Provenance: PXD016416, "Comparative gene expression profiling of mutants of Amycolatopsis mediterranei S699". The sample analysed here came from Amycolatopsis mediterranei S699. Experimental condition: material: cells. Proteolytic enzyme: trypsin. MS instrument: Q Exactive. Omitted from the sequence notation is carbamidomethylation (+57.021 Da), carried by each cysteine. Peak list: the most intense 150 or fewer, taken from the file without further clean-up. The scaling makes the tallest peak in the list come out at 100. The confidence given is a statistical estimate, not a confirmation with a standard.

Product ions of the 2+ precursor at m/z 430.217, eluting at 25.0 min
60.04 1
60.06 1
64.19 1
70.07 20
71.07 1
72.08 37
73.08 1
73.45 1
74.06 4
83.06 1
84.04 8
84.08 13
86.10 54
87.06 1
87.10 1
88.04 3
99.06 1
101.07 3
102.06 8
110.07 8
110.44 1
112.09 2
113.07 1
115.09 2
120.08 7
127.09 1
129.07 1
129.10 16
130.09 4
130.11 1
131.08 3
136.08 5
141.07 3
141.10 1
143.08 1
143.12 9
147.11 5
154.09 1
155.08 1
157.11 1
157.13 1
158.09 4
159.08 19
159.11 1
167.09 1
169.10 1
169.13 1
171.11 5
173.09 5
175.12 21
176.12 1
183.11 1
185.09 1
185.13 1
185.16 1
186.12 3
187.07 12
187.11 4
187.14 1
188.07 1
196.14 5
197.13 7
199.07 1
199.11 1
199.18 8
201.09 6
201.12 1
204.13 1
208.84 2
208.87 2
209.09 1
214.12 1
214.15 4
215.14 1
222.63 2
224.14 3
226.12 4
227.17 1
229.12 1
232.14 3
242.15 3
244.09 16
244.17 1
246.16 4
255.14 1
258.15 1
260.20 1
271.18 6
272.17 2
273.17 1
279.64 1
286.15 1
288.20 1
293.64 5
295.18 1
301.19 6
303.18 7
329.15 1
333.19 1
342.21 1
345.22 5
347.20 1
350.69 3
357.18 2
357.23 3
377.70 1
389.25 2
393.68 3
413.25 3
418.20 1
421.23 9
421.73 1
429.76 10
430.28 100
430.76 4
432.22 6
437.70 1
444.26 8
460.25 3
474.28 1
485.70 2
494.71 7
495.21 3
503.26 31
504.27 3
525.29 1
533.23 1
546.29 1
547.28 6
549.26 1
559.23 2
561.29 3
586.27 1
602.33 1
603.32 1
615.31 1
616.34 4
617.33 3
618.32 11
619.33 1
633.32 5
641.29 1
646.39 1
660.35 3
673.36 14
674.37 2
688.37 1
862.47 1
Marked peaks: 175.12: y1 +R, 232.14: y2 +G, 303.18: y3 +A, 432.22: y4 +E, 503.26: y5 +A, 616.34: y6 +L, 673.36: y7 +G, 187.07: b2 +DA, 244.09: b3 +G, 157.11: y1-H2O, 158.09: y1-NH3, 286.15: y3-NH3, 88.04: a1, 159.08: a2, 242.15: int(AGL), 84.04: E-H2O immonium, 86.10: L/I immonium, 102.06: E immonium, 112.09: R-NH3 immonium, 87.10: L/I immonium 13C, 176.12: y1 13C, 188.07: b2 13C, 674.37: y7 13C
Proposed sequence: DAGLAEAGR (99%)
Modifications: none; Monoisotopic mass: 858.4195 Da